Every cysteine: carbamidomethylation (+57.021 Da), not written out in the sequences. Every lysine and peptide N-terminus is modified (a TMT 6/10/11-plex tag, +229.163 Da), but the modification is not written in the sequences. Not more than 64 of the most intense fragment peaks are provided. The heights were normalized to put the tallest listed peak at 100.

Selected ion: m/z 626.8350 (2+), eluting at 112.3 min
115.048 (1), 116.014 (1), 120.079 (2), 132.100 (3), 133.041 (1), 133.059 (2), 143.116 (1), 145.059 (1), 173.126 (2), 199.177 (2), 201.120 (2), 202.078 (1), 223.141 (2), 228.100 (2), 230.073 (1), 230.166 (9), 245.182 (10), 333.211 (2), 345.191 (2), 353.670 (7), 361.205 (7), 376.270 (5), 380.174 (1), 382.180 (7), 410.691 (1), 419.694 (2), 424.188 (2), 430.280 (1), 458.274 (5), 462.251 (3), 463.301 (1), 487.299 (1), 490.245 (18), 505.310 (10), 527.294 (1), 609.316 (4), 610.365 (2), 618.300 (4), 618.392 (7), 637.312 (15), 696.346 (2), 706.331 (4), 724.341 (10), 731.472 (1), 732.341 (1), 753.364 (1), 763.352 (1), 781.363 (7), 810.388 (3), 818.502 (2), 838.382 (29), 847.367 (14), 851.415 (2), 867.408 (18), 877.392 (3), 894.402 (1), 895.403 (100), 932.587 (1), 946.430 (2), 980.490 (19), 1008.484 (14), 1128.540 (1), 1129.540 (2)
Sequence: MEFSGGGLLL (prob. 99%)
PTMs: only the fixed ones; Elemental formula: C54[13C]4H94N11[15N]O16S; Mass error: -14.5 ppm; Intensity explained: 74%; Bonds covered: 9 of 9; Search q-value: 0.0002; Organism: Mus musculus; Order not shown by the fragments: none
Peak labels:
y1	132.100
y2	245.182
b1	361.205
b2	490.245
b3	637.312
b4	724.341
b5	781.363
b6	838.382
b7	895.403
b8	1008.484
b4-H2O	706.331
b5-H2O	763.352
b7-H2O	877.392
a1	333.211
a2	462.251
a3	609.316
a4	696.346
a5	753.364
a6	810.388
a7	867.408
a8	980.490
internal-GG	115.048
internal-SG	145.059
internal-SGG	202.078
immonium F	120.079
intact tag	230.166

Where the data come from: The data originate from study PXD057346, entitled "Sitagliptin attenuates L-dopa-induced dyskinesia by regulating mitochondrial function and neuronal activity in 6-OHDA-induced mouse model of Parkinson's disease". Source species: Mus musculus. Sample conditions: run type: fraction series; material: striatum; mixed conditions: vehicle + L-dopa and sitagliptin + L-dopa; fraction: fraction 05. The sample was digested using trypsin. Spectra were acquired by HCD fragmentation; the instrument was Orbitrap Exploris 240.